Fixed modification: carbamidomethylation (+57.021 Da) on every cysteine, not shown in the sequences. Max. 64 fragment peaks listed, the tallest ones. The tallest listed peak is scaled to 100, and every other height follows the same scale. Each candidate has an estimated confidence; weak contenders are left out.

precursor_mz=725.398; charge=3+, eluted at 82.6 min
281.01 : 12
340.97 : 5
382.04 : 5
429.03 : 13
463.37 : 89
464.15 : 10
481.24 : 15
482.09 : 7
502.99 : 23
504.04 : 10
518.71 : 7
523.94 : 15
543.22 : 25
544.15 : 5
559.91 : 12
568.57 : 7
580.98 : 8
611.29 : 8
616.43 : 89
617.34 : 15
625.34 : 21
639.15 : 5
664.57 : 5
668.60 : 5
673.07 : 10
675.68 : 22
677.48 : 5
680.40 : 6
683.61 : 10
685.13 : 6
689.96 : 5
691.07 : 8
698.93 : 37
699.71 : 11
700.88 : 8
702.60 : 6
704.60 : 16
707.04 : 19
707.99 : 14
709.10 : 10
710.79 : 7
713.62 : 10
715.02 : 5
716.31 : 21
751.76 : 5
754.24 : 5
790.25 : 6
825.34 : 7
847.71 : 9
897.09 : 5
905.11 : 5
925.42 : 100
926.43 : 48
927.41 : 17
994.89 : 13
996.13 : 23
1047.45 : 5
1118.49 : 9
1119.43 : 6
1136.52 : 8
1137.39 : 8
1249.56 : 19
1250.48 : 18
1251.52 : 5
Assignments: 925.42 = y9 | 463.37 = y9++ | 616.43 = b13-H2O++ | 926.43 = y9 13C | 543.22 = y5 | 675.68 = y13++ | 625.34 = b13++ | 1249.56 = b13 | 1250.48 = b13 13C | 481.24 = b5 | 994.89 = y20++ | 559.91 = b12-H2O++ | 1118.49 = b12-H2O | 847.71 = y17++ | 1136.52 = b12 | 825.34 = b9 | 710.79 = y14++ | 1119.43 = b12-H2O 13C | 544.15 = y5 13C | 897.09 = y18++ | 754.24 = b8 | 751.76 = b16++ | 382.04 = b4
Candidate sequences:
#1 GQPVVDTGAPITIPVGEPTLGR, 90%
Mods: none
Elemental formula: C96H160N26O31
Intensity explained: 56%
Measured neutral mass: 2173.172 Da
Stretches of unproven order: G1-Q2, P3-V4, D6-G8, P10-T12, P14-G16, P18-R22

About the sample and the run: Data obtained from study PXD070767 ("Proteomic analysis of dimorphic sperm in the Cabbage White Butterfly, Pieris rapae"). The sample material stems from Pieris rapae rapae. The sample: health: wild-caught adult male. Protease used: trypsin. Mass spectrometer Orbitrap Fusion Lumos, fragmentation CID. Fragment masses are of low resolution, good to about 0.5 m/z.